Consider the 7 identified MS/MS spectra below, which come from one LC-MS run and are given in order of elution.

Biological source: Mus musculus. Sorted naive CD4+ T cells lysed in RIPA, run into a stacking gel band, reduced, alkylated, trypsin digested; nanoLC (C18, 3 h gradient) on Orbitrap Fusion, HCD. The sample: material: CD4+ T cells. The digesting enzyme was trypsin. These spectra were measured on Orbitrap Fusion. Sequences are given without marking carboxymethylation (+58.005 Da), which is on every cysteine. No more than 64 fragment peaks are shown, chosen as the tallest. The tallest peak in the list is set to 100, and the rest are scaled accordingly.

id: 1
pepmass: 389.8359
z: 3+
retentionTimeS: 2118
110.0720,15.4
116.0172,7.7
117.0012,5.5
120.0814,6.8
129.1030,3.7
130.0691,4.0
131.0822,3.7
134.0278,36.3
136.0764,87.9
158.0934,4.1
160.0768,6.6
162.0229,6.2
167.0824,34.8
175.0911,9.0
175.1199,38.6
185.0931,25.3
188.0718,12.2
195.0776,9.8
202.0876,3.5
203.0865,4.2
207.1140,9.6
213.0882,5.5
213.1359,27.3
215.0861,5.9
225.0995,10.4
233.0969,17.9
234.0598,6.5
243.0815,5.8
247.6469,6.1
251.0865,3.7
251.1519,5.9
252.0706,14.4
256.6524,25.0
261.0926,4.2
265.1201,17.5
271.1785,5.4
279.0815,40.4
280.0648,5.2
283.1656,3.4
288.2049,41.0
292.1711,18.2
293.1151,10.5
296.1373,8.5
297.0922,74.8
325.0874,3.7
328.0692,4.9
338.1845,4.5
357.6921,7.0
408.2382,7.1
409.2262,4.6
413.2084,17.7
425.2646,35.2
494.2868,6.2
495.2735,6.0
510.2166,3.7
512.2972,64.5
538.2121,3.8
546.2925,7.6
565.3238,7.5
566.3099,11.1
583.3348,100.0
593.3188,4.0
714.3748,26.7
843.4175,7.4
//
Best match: CYEMASHLR (confidence 99%)
Marked peaks: y(5) 583.3348, Imm-Y 136.0764, a(2) 297.0922, y(4) 512.2972, y(2) 288.2049, y(1) 175.1199, a(1) 134.0278, y(3) 425.2646, y(3)^2+ 213.1359, y(6) 714.3748, y(4)^2+ 256.6524, y(5)^2+ 292.1711, internal EM-CO 233.0969, y(7)-H2O^2+ 413.2084, internal YE-CO 265.1201, Imm-H 110.0720, y(5)-NH3 566.3099, internal YE 293.1151, internal SH 225.0995, internal MA-CO 175.0911, internal ASH 296.1373, y(5)-H2O 565.3238, y(7) 843.4175, y(3)-NH3 408.2382, y(6)^2+ 357.6921, y(4)-H2O 494.2868, y(4)-H2O^2+ 247.6469, y(4)-NH3 495.2735, internal HL 251.1519, internal EM-H2O 243.0815, y(2)-NH3 271.1785, internal SHL 338.1845, internal MA 203.0865, internal EM 261.0926, y(1)-NH3 158.0934, b(2) 325.0874, y(5)-H2O^2+ 283.1656

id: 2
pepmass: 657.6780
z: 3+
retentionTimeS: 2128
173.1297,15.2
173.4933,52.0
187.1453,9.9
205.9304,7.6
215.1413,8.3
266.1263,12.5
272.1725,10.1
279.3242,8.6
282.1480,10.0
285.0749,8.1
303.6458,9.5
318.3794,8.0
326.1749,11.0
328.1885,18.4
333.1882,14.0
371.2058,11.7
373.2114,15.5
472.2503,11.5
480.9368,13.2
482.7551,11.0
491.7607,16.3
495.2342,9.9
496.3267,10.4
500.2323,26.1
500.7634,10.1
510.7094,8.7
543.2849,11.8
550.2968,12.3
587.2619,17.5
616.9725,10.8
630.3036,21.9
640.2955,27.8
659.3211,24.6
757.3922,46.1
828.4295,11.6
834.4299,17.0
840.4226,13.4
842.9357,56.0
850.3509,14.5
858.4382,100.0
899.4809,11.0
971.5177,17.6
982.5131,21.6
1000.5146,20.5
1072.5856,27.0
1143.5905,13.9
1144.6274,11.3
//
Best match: GTKPPSPYATITVGETSHK (confidence 90%)
Marked peaks: y(8) 858.4382, y(16)^2+ 842.9357, y(7) 757.3922, y(6)-H2O 640.2955, y(10) 1072.5856, b(10)-H2O 982.5131, b(10) 1000.5146, y(9) 971.5177, y(16)-NH3^2+ 834.4299, b(10)-H2O^2+ 491.7607, b(7)^2+ 333.1882, y(11) 1143.5905, y(8)-H2O 840.4226, b(6)-H2O 550.2968, y(3) 371.2058, b(8) 828.4295, y(4) 472.2503, b(9) 899.4809, b(10)^2+ 500.7634, internal PPS 282.1480, internal TI-CO 187.1453, internal TI 215.1413

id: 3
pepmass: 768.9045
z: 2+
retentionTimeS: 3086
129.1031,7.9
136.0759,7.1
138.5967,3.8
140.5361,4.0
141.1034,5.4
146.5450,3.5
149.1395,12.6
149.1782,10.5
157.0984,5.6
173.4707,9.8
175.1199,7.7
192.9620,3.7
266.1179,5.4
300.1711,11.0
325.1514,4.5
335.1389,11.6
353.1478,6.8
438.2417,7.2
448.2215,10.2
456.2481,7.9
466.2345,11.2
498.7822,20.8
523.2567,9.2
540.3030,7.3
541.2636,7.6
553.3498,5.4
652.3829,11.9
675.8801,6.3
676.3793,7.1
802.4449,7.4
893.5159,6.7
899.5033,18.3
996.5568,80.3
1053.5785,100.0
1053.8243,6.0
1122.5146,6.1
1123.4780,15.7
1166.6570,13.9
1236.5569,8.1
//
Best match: EGPSLGPPPAASTLSR (confidence 90%)
Marked peaks: y(11) 1053.5785, y(10) 996.5568, y(10)^2+ 498.7822, y(9) 899.5033, y(12) 1166.6570, b(5)-H2O 466.2345, b(6)-H2O 523.2567, y(1) 175.1199, b(6) 541.2636, y(8) 802.4449, y(14)^2+ iso1 676.3793, b(4)-H2O 353.1478, y(14)^2+ 675.8801, b(3)-H2O 266.1179

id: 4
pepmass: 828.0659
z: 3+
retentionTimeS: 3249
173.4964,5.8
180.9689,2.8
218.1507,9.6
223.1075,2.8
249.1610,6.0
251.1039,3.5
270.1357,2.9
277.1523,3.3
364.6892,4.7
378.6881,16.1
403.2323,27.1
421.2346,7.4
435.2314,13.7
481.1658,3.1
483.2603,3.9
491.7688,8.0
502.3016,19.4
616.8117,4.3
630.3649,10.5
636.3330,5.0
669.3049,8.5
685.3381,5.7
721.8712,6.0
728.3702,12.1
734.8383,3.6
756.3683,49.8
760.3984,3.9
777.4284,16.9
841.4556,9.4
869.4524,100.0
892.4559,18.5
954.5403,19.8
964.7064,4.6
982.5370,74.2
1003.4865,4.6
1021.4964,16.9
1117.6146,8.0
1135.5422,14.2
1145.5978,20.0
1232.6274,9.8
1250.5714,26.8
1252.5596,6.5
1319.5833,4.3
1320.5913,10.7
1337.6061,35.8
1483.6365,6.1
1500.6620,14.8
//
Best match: TSRPENAIIYSNNEDFQVGQAK selected as M+1 (confidence 90%)
Marked peaks: b(8) 869.4524, b(9) 982.5370, b(7) 756.3683, y(4) 403.2323, b(10) 1145.5978, a(9) 954.5403, y(5) 502.3016, y(8) 892.4559, y(9) 1021.4964, y(7) 777.4284, b(7)^2+ 378.6881, y(10) 1135.5422, b(8)^2+ 435.2314, a(7) 728.3702, y(12)-NH3 iso1 1320.5913, y(6) 630.3649, b(11) 1232.6274, y(2) 218.1507, a(8) 841.4556, b(9)^2+ 491.7688, b(6) 685.3381, y(9)-H2O 1003.4865, b(11)^2+ 616.8117, y(12)-NH3 1319.5833, b(9)-NH3^2+ 483.2603, y(7)-NH3 760.3984, internal YS 251.1039, internal YS-CO 223.1075

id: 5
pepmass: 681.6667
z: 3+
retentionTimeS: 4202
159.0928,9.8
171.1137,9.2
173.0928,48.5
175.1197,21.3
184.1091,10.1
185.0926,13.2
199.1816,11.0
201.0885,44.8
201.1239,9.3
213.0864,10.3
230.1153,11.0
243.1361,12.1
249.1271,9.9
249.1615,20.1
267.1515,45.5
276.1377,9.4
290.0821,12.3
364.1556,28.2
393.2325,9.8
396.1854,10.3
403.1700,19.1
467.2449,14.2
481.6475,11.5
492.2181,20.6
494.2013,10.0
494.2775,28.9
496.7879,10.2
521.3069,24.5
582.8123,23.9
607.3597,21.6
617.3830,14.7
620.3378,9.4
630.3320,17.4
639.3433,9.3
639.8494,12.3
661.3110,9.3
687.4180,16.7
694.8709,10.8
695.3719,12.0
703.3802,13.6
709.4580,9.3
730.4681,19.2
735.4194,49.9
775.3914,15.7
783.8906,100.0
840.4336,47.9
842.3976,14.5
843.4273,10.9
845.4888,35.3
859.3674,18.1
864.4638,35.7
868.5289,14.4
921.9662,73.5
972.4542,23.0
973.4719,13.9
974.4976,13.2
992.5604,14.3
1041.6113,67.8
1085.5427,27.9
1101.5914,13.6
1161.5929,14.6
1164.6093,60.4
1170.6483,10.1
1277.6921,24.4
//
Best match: AEYLCQIGDKEGALTAFR (confidence 99%)
Marked peaks: y(14)^2+ 783.8906, y(16)^2+ 921.9662, y(11) 1164.6093, y(7) 735.4194, a(2) 173.0928, y(15)^2+ 840.4336, b(2) 201.0885, y(8) 864.4638, y(4) 494.2775, b(3) 364.1556, y(12) 1277.6921, y(11)^2+ 582.8123, y(5) 607.3597, y(1) 175.1197, internal LCQ 403.1700, y(9) 992.5604, y(13)^2+ 703.3802, internal CQ 290.0821, y(12)^2+ iso1 639.8494, y(13)-NH3^2+ iso1 695.3719, y(13)-NH3^2+ 694.8709, y(9)^2+ 496.7879, y(3) 393.2325, y(12)^2+ 639.3433, internal IG 171.1137

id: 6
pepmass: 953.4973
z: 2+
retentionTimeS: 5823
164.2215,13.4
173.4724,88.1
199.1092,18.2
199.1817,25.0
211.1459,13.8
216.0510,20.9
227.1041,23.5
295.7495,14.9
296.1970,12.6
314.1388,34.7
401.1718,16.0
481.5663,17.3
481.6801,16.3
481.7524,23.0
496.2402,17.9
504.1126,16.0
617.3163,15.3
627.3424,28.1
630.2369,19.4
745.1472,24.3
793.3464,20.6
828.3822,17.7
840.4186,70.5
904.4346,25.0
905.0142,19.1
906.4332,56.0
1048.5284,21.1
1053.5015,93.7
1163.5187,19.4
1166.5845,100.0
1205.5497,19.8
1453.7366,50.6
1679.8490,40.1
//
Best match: ILPESSILFLCDLQEK (confidence 90%)
Marked peaks: y(9) 1166.5845, y(8) 1053.5015, y(14)^2+ 840.4186, y(7) 906.4332, y(12) 1453.7366, y(14) 1679.8490, internal PES 314.1388, b(6) 627.3424, a(2) 199.1817, internal PE 227.1041, y(6) 793.3464, internal PE-CO 199.1092, internal PESS 401.1718, internal LP 211.1459

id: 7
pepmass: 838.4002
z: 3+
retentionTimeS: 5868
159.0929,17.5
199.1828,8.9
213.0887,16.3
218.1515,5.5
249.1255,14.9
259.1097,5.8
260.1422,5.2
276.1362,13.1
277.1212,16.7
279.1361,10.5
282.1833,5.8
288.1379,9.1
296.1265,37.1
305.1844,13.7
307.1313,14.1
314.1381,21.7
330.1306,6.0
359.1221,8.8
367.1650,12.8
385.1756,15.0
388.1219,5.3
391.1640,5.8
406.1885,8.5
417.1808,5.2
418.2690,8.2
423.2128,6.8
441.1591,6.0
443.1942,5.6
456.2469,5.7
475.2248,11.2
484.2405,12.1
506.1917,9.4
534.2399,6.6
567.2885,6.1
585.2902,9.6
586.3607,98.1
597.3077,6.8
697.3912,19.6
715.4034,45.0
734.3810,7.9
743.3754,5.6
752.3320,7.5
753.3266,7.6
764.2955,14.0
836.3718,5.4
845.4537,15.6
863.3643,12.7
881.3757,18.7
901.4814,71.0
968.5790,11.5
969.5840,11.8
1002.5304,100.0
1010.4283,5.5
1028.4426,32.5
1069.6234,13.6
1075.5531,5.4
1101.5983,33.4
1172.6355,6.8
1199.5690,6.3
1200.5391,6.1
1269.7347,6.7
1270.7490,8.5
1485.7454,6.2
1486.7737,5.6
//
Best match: EFFQDDVFPDTAVTWEPALSAK (confidence 99%)
Marked peaks: y(9) 1002.5304, y(6) 586.3607, y(8) 901.4814, y(7) 715.4034, internal PDT-H2O 296.1265, y(10) 1101.5983, b(8) 1028.4426, internal PDT 314.1381, y(7)-H2O 697.3912, b(7) 881.3757, Imm-W 159.0929, b(2) 277.1212, internal PD 213.0887, internal PDTA 385.1756, a(2) 249.1255, b(6)-H2O 764.2955, y(3) 305.1844, internal FQ 276.1362, b(7)-H2O 863.3643, internal PDTAV 484.2405, internal PDTAVT 585.2902, internal FQDD 506.1917, internal TW 288.1379, internal QDD 359.1221, y(4) 418.2690, y(14)-H2O^2+ 734.3810, y(11) 1172.6355, b(4)-H2O 534.2399, internal DDV 330.1306, b(2)-H2O 259.1097, internal PAL 282.1833, internal FQD 391.1640, b(8)-H2O 1010.4283, y(2) 218.1515, internal TW-CO 260.1422, internal TWE 417.1808